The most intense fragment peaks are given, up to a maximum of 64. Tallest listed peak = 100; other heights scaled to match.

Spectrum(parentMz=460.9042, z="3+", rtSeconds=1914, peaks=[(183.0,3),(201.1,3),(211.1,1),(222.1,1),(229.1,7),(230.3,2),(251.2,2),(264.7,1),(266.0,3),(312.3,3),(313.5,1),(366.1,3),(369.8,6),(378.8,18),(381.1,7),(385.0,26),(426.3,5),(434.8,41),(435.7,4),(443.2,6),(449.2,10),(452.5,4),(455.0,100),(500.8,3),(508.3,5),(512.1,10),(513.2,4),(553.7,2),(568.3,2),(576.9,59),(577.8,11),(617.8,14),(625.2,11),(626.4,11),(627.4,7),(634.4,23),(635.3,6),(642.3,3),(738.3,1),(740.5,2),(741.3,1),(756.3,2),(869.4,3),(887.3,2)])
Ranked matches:
  LDHKFDLMYAK [90%]
Calculated mass: 1379.6908 Da; Mass error: +0.0 ppm; Share of listed intensity explained: 77%; Order taken from the database: F5-D6, Y9-A10
Peaks accounted for: 455.0 is prec-H2O^3, 576.9 is y9^2, 434.8 is b7^2, 385.0 is y9^3, 634.4 is y10^2, 378.8 is b6^2, 617.8 is b10^2, 625.2 is y5, 512.1 is y4, 229.1 is b2, 381.1 is y3, 508.3 is y8^2, 513.2 is y4 M+1, 366.1 is b3, 500.8 is b8^2, 869.4 is b7, 887.3 is y7, 756.3 is b6

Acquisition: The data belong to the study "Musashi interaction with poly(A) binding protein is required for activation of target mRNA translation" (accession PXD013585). The sample was sourced from Xenopus laevis. Recorded for this sample: material: oocytes; extract: glutathione pull-down, in-gel tryptic digest. The peptides result from digestion with trypsin. Data were collected on LTQ Orbitrap Velos. Low-resolution MS/MS; allow 0.5 m/z on fragment masses.